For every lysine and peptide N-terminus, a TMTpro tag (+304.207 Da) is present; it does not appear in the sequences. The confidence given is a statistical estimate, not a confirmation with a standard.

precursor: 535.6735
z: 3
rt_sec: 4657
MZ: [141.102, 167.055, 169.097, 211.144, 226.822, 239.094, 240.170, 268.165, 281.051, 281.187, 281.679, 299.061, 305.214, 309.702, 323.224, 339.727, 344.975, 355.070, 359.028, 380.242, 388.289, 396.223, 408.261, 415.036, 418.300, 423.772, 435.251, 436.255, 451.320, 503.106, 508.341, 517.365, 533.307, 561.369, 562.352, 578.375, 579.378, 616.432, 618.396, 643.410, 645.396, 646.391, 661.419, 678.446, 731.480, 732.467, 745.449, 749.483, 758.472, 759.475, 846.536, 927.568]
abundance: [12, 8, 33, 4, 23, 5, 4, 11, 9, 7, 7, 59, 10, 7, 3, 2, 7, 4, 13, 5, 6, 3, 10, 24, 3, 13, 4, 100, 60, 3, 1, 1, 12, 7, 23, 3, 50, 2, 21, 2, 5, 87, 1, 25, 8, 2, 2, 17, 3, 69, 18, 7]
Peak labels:
451.320 → y1
579.378 → y2
678.446 → y3
339.727 → y3²⁺
749.483 → y4
846.536 → y5
423.772 → y5²⁺
436.255 → b1
533.307 → b2
646.391 → b3
759.475 → b4
927.568 → b6
561.369 → y2-H2O
562.352 → y2-NH3
281.679 → y2-NH3²⁺
661.419 → y3-NH3
408.261 → a1
618.396 → a3
731.480 → a4
141.102 → int PA-CO
169.097 → int PA
211.144 → int PI
268.165 → int PAV
396.223 → int PAVQ
305.214 → whole tag
Matches:
- MPILPAVQK - 0.99
Mods: only the fixed ones
Error: +0.4 ppm
Cleavages seen: 8 of 8
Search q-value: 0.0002
Observed mass: 1603.999 Da

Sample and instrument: Proteins were cut into peptides with trypsin. Spectrometer: Orbitrap Fusion Lumos.